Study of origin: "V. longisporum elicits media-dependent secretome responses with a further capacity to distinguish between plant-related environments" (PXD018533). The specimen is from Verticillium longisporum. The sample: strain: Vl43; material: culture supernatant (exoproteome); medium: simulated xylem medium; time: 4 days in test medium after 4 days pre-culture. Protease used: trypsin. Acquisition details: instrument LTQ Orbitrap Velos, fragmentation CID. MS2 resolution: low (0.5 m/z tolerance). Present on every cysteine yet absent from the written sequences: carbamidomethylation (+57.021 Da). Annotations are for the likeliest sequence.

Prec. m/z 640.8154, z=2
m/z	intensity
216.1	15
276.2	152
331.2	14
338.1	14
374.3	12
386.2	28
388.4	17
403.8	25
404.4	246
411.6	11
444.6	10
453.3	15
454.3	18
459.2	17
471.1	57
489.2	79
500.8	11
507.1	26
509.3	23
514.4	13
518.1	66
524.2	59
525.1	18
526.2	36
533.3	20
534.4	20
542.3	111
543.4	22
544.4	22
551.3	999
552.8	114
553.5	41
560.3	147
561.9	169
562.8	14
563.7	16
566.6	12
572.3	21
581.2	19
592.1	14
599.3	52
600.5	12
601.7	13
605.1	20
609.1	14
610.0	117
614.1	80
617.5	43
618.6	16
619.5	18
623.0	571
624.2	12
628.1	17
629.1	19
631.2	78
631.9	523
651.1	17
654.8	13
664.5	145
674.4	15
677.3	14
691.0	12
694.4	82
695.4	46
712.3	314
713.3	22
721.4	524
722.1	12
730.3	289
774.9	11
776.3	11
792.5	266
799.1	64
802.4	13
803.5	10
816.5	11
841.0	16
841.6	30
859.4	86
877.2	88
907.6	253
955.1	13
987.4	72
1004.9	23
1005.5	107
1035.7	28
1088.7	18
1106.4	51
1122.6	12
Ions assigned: 276.2: y2+ +TR, 404.4: y3+ +Q, 551.3: y4+ +F, 664.5: y5+ +I, 721.4: y6+ +G, 792.5: y7+ +A, 907.6: y8+ +D, 561.9: y10++ +SQ, 489.2: b5+, 560.3: b6+ +A, 730.3: b8+ +GI, 1005.5: b10+ +FQ, 386.2: y3-H2O+, 533.3: y4-H2O+, 509.3: y9-H2O++, 552.8: y10-H2O++, 471.1: b5-H2O+, 542.3: b6-H2O+, 599.3: b7-H2O+, 712.3: b8-H2O+, 859.4: b9-H2O+, 987.4: b10-H2O+, 631.9: p-H2O++, 543.4: b6-H2O+ M+1
Putative peptide: GTSQDAGIFQTR - 0.99
Mods: none | Molecular formula: C53H85N17O20 | Precursor error: +0.4 ppm | Share of listed intensity explained: 68% | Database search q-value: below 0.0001